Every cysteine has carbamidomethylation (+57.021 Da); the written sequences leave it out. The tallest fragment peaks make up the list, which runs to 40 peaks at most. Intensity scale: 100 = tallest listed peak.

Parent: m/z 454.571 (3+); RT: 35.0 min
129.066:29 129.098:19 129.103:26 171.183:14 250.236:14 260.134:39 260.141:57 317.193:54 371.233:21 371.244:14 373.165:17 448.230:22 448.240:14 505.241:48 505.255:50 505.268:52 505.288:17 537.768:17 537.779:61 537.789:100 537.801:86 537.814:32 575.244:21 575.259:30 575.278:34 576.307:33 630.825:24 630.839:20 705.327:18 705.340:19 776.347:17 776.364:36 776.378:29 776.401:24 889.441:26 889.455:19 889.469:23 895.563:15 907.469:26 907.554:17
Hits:
1. TWGKLAEAGMAAR | confident
Modified residues: none; Matched intensity: 30%; Neutral mass: 1360.691 Da; Order not fixed by the main ion series: G3-K4, E7-A8, A11-R13
Assignments: a2 at 260.141, y3 at 317.193, y4 at 448.230, y5 at 505.255, y11++ at 537.789, y12++ at 630.825, y7 at 705.340, y8 at 776.378, y9 at 889.455

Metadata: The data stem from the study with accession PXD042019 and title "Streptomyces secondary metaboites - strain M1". Organism of origin: Streptomyces globisporus. The sample: strain: M1 (rhizosphere isolate); material: mycelium (intracellular proteins); time: 3 days; extract: tryptic/Lys-C peptides of TCA-precipitated protein. Digestion enzyme: trypsin. Note that the instrument was TripleTOF 5600.